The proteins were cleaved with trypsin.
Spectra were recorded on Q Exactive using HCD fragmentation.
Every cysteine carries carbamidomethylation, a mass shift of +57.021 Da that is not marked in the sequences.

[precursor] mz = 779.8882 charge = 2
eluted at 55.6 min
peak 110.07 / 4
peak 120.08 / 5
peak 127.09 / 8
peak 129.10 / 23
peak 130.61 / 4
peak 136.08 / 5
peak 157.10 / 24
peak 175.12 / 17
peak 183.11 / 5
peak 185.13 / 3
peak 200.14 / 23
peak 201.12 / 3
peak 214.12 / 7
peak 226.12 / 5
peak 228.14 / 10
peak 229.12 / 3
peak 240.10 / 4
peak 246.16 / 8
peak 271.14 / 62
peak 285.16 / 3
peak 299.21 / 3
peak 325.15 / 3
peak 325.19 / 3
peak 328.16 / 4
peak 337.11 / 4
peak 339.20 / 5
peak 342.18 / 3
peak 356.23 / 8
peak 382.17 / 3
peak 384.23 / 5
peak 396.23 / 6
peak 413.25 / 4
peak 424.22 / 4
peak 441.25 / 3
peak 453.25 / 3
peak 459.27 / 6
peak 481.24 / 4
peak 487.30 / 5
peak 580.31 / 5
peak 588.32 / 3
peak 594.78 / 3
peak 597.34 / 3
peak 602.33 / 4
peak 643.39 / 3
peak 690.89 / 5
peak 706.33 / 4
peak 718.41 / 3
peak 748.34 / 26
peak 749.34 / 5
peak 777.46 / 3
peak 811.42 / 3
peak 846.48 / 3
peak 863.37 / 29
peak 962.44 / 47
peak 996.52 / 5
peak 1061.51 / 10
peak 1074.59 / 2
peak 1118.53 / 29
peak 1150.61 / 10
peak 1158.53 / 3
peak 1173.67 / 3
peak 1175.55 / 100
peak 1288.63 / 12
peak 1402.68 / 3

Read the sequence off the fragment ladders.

With a charge of 2+, the precursor at m/z 779.8882 amounts to 1557.762 Da as a neutral molecule.

The y-ion series, read from the C-terminus, with a start of 19.018 (water plus a proton):
y1 175.12: +156.10 = R
y2 246.16: +71.04 = A
y4 459.27: +213.11 = possibly G + R, or N + V (order not shown)
y5 588.32: +129.05 = E
y6 748.34: +160.02 = C(+57.02)
y7 863.37: +115.03 = D
y8 962.44: +99.07 = V
y9 1061.51: +99.07 = V
y10 1118.53: +57.02 = G
y11 1175.55: +57.02 = G
y12 1288.63: +113.08 = L/I
y13 1402.68: +114.05 = N
Subtract the last y ion from the whole peptide (MH+): 156.09 = possibly R, or G + V (order not shown)

b ladder, read from the N-terminal end, beginning with a proton (1.007):
b? 157.10: +156.09 = possibly R, or G + V (order not shown)
b? 271.14: +114.04 = N
b? 384.23: +113.09 = L/I
b? 441.25: +57.02 = G
b? 597.34: +156.09 = possibly R, or G + V (order not shown)

So far the sequence reads {156.09}NLGGVVDCE{213.11}AR, with masses in place of the unread parts. I and L are not distinguished.

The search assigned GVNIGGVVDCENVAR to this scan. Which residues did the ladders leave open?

156.09: GV, 156.090 by calculation
213.11: NV, 213.111 by calculation
Whole peptide: calculated 1557.757 Da, measured 1557.762.

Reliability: almost certain, 99%
Interpreted peaks: 1175.55 [y11] | 271.14 [b3] | 962.44 [y8] | 1118.53 [y10] | 863.37 [y7] | 748.34 [y6] | 157.10 [b2] | 129.10 [a2] | 200.14 [int NI-CO] | 175.12 [y1] | 1288.63 [y12] | 228.14 [int NI] | 1061.51 [y9] | 246.16 [y2] | 356.23 [a4] | 214.12 [int VN] | 459.27 [y4] | 580.31 [b7-NH3] | 384.23 [b4] | 424.22 [b5-NH3] | 481.24 [b6-NH3] | 413.25 [a5] | 342.18 [int NIGG] | 441.25 [b5] | 597.34 [b7] | 1158.53 [y11-NH3] | 1402.68 [y13] | 588.32 [y5] | 285.16 [int NIG]